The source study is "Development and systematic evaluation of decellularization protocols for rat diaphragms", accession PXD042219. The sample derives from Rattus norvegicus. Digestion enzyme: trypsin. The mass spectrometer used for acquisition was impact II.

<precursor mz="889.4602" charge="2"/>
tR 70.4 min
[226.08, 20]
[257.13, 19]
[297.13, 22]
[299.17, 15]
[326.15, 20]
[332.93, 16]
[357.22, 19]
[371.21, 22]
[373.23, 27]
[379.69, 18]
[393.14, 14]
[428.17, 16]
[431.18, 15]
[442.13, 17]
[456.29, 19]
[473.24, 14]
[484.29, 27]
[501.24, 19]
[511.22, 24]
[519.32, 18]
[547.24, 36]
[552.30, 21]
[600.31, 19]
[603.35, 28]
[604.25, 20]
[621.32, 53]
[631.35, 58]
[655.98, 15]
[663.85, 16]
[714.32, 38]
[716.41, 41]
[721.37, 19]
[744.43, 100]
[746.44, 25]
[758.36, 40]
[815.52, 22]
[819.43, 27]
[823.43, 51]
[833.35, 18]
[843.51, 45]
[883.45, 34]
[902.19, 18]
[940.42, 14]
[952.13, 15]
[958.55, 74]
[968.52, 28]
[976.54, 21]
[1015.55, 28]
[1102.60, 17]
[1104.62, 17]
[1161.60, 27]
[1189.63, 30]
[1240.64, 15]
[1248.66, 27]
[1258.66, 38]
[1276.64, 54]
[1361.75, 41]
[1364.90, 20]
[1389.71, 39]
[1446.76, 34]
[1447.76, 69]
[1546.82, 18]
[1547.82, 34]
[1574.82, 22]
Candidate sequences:
1) RDIVFLVDGSSSLGQAN (confident)
Modifications: none
Elemental formula: C76H124N22O27
Calculated monoisotopic mass: 1776.9006 Da
Bond coverage: 13 of 16
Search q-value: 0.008
Precursor neutral mass: 1776.906 Da
Peptide ends: one end was not made by the enzyme
Order taken from the database: R1-V4
Peaks accounted for: 484.29 is b(4), 631.35 is b(5) +F, 744.43 is b(6) +L, 843.51 is b(7) +V, 958.55 is b(8) +D, 1015.55 is b(9) +G, 1102.60 is b(10) +S, 1189.63 is b(11) +S, 1276.64 is b(12) +S, 1389.71 is b(13) +L, 1446.76 is b(14) +G, 1574.82 is b(15) +Q, 823.43 is b(16)++ +A, 1258.66 is b(12)-H2O, 357.22 is a(3), 815.52 is a(7), 1248.66 is a(12), 1361.75 is a(13), 1546.82 is a(15), 299.17 is internal LGQ